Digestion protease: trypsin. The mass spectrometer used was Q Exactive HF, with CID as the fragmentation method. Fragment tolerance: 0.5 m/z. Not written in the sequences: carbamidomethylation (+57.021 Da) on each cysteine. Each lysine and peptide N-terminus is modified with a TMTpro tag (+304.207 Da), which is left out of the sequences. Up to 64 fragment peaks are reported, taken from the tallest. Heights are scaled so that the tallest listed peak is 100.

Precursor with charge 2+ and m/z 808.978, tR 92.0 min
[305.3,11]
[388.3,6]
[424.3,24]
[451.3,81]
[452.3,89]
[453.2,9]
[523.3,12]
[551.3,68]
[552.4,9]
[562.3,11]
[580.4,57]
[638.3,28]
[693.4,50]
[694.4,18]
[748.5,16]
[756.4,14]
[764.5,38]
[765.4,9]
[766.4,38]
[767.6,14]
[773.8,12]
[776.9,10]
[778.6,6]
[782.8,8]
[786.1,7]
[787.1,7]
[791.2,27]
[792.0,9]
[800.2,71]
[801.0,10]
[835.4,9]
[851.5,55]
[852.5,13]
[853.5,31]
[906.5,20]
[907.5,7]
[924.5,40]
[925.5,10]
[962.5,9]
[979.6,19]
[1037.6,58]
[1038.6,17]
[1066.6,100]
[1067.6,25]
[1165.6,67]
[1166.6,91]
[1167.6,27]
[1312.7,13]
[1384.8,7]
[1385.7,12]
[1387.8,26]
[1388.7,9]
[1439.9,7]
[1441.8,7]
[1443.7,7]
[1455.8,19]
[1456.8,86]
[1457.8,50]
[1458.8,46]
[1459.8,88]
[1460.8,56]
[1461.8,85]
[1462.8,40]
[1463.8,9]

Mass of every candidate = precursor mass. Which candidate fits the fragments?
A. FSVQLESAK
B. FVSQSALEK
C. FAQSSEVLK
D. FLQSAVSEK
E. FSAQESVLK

B

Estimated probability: 0.99
Annotation:
451.3 → y1
580.4 → y2
693.4 → y3
764.5 → y4
851.5 → y5
979.6 → y6
1066.6 → y7
1165.6 → y8
452.3 → b1
551.3 → b2
638.3 → b3
766.4 → b4
853.5 → b5
924.5 → b6
1037.6 → b7
1166.6 → b8
562.3 → y2-H2O
962.5 → y6-NH3
748.5 → b4-H2O
835.4 → b5-H2O
906.5 → b6-H2O
424.3 → a1
523.3 → a2
800.2 → p-H2O^2
453.2 → b1 M+1
552.4 → b2 M+1
694.4 → y3 M+1
765.4 → y4 M+1
767.6 → b4 M+1
852.5 → y5 M+1
925.5 → b6 M+1
1038.6 → b7 M+1
1067.6 → y7 M+1
1167.6 → b8 M+1